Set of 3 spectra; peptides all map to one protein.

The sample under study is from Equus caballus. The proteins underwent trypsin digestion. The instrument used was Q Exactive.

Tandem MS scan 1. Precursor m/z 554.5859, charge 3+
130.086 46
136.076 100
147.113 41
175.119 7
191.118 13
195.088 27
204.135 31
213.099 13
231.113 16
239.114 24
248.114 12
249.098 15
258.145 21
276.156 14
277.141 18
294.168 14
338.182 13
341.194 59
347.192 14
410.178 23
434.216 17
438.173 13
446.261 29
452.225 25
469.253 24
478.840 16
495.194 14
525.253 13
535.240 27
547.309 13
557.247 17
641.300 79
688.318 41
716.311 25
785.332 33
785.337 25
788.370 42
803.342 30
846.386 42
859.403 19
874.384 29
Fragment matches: 147.113 is y1; 204.135 is y2; 341.194 is y3; 469.253 is y4; 641.300 is y6; 788.370 is y7; 859.403 is y8; 294.168 is b2; 716.311 is b6; 803.342 is b7; 874.384 is b8; 130.086 is y1-NH3; 452.225 is y4-NH3; 276.156 is b2-H2O; 277.141 is b2-NH3; 535.240 is b5-H2O; 785.332 is b7-H2O; 688.318 is a6; 846.386 is a8; 195.088 is int HG; 438.173 is int GDQH; 136.076 is imm(Y)
Likeliest peptide: HRDGSYSAFGDQHGK
Est. probability: 99%
Lower-ranked matches: -

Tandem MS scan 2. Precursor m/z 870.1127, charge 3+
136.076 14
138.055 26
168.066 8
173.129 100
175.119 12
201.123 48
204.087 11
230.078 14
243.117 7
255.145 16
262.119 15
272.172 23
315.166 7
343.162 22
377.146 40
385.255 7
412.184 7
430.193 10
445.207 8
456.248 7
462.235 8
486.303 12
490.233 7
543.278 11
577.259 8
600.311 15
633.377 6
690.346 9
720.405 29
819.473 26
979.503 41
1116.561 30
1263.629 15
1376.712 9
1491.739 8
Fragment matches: 175.119 is y1; 272.172 is y2; 385.255 is y3; 486.303 is y4; 633.377 is y5; 720.405 is y6; 819.473 is y7; 979.503 is y8; 1116.561 is y9; 1263.629 is y10; 1376.712 is y11; 1491.739 is y12; 201.123 is b2; 462.235 is b4; 577.259 is b5; 690.346 is b6; 255.145 is y2-NH3; 445.207 is b4-NH3; 173.129 is a2; 230.078 is int ND; 262.119 is int FN; 315.166 is int ADK; 343.162 is int NDL; 377.146 is int FND; 430.193 is int ADKD; 456.248 is int NDLI; 490.233 is int LFND
Likeliest peptide: SLFNDLIADKDLFHC[+57.0215]VSFTLPR
Est. probability: 99%
Lower-ranked matches: -

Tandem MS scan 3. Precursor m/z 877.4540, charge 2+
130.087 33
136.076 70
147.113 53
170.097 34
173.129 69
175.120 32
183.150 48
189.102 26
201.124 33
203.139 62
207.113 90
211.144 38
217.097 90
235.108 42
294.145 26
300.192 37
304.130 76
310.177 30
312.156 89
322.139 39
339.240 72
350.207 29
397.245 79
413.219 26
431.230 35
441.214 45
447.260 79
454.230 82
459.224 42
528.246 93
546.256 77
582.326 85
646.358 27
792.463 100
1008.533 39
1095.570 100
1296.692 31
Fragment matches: 147.113 is y1; 310.177 is y2; 454.230 is y4; 582.326 is y5; 792.463 is y7; 1008.533 is y9; 1095.570 is y10; 312.156 is b3; 459.224 is b4; 546.256 is b5; 130.087 is y1-NH3; 207.113 is b2-H2O; 294.145 is b3-H2O; 441.214 is b4-H2O; 528.246 is b5-H2O; 431.230 is a4; 173.129 is int LS-CO; 183.150 is int PI-CO; 201.124 is int LS; 211.144 is int PI; 217.097 is int SF-H2O; 235.108 is int SF; 304.130 is int SFS-H2O; 322.139 is int SFS; 339.240 is int PIK; 646.358 is int PIKGSY; 136.076 is imm(Y)
Likeliest peptide: [-17.0265]-QLSFSLSSEPIKGSYK
Est. probability: 99%
Lower-ranked matches: -

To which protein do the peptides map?
Alpha-2-macroglobulin (A2M, F6QAD8).

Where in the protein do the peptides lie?
SLFNDLIADKDLFHCVSFTLPR (72-93), QLSFSLSSEPIKGSYK (189-204), HRDGSYSAFGDQHGK (1015-1029).

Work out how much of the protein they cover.
Out of 1467 residues, 53; that is 4%.